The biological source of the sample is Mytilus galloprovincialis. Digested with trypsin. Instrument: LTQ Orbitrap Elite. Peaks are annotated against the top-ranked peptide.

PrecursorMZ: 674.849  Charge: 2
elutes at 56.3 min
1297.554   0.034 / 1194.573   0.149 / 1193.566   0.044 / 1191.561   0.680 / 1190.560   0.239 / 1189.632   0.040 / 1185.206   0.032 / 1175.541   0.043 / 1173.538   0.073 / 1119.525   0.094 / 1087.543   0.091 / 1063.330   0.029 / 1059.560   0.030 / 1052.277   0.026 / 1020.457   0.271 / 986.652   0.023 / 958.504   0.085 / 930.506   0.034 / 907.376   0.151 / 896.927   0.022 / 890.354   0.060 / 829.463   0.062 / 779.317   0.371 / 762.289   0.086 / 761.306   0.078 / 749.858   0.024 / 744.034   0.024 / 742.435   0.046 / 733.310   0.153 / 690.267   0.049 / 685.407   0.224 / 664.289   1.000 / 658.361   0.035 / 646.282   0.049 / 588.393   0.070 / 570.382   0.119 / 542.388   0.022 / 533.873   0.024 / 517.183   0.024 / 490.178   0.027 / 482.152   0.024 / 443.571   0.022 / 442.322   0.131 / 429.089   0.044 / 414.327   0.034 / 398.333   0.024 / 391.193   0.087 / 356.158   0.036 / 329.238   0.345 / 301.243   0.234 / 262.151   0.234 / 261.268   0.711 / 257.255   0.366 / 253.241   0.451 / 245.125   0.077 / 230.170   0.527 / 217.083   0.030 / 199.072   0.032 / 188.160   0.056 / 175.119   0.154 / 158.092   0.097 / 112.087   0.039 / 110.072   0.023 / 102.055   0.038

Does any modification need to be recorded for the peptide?
Affirmative: a TMT 6/10/11-plex tag on the N-terminus and deamidation on N4.

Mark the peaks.
175.119 y1
262.151 y2
391.193 y3
664.289 y6
779.317 y7
907.376 y8
1020.457 y9
329.238 b1
442.322 b2
570.382 b3
685.407 b4
742.435 b5
829.463 b6
958.504 b7
1087.543 b8
158.092 y1-NH3
245.125 y2-NH3
646.282 y6-H2O
761.306 y7-H2O
762.289 y7-NH3
890.354 y8-NH3
301.243 a1
414.327 a2
542.388 a3
930.506 a7
199.072 int(SE-H2O)
217.083 int(SE)
102.055 imm E
112.087 imm R-NH3
230.170 intact tag

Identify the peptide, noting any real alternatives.
(tmt)-VIQN(deam)GSEESR (0.99)

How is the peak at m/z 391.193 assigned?
mz=391.193; ion=y3; description=the last 3 residues (ESR), charge 1+

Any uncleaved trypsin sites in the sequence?
Missed cleavages: none.

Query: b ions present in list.
b1, b2, b3, b4, b5, b6, b7 and b8.